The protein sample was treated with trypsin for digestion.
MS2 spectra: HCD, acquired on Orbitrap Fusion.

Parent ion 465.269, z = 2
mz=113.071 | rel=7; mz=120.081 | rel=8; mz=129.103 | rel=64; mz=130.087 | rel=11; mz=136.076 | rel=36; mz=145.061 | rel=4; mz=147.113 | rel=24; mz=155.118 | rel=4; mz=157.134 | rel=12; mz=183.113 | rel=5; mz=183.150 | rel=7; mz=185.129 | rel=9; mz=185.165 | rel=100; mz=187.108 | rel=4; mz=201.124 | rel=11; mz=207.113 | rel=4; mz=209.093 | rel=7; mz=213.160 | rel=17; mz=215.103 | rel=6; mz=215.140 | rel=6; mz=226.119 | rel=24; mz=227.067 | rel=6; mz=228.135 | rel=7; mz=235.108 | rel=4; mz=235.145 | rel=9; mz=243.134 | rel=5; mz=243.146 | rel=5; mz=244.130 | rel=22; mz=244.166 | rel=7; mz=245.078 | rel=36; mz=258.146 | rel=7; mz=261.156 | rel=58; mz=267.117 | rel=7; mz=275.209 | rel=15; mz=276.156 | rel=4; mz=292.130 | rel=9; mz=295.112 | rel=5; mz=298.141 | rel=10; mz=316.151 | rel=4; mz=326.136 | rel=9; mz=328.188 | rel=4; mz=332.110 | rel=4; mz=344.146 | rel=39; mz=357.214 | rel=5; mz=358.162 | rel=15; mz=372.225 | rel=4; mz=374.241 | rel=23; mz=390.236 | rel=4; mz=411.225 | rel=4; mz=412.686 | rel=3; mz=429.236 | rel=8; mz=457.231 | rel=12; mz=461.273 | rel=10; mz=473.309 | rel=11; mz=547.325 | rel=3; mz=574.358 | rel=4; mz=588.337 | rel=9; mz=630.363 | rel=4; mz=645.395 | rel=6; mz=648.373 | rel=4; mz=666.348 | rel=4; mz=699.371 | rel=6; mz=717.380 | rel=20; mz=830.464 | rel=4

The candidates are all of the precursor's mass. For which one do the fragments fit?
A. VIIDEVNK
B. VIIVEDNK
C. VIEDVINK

C.

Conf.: 99%
Fragment annotation: y1-H2O 129.103 | y1-NH3 130.087 | y1 147.113 | a2 185.165 | b2 213.160 | y2-H2O 243.146 | y2-NH3 244.130 | y2 261.156 | internal EDV-H2O 326.136 | internal DVI 328.188 | internal EDV 344.146 | y3-NH3 357.214 | internal IED 358.162 | y3 374.241 | a4 429.236 | b4 457.231 | y4 473.309 | y5 588.337 | y6-H2O 699.371 | y6 717.380 | y7 830.464
Likely interfering peptide: KLAYATVAIADKK, charge 3, m/z 464.61; its peaks: y2 275.209 | y3 390.236 | y4 461.273 | b5 547.325 | y5 574.358 | y6 645.395 | b6 648.373